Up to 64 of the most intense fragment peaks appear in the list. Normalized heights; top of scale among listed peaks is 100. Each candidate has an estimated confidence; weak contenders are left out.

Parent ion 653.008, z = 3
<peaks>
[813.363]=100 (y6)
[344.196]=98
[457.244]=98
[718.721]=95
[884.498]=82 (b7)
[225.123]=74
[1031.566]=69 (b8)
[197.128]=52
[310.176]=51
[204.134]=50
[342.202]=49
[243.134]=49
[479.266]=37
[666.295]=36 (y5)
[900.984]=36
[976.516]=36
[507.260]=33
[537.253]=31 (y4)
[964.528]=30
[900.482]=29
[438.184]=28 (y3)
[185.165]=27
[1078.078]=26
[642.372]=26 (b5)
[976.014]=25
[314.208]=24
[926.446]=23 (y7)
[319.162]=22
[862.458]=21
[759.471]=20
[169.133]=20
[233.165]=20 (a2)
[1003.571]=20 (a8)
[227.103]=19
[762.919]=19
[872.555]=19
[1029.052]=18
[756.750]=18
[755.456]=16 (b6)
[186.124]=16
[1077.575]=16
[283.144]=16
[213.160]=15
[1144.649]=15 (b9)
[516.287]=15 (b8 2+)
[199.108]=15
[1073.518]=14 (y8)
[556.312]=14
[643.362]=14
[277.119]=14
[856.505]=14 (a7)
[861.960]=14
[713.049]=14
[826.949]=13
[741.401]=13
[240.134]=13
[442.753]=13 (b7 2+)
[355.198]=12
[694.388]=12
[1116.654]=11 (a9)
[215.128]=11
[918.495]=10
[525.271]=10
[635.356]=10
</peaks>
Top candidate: FLRPQLEFIFEVC[Carbamidomethyl]MK
Probability: 99%
Modified residues: carbamidomethylation on C13
Chemical formula: C92H141N21O22S2
Intensity explained: 28%
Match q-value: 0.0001
Precursor neutral mass: 1956.002 Da
Residues whose order the peaks leave open: F1-Q5, C13-K15

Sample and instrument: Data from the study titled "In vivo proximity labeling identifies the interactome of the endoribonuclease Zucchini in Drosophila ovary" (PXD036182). The specimen is from Drosophila melanogaster. Recorded for this sample: material: ovary; genotype: transgenic Zucchini-TurboID; treatment: bait: Zucchini-TurboID; extract: streptavidin-enriched biotinylated peptides. Enzymatic digestion was performed using trypsin. Note that the data were acquired on Orbitrap Eclipse with HCD fragmentation.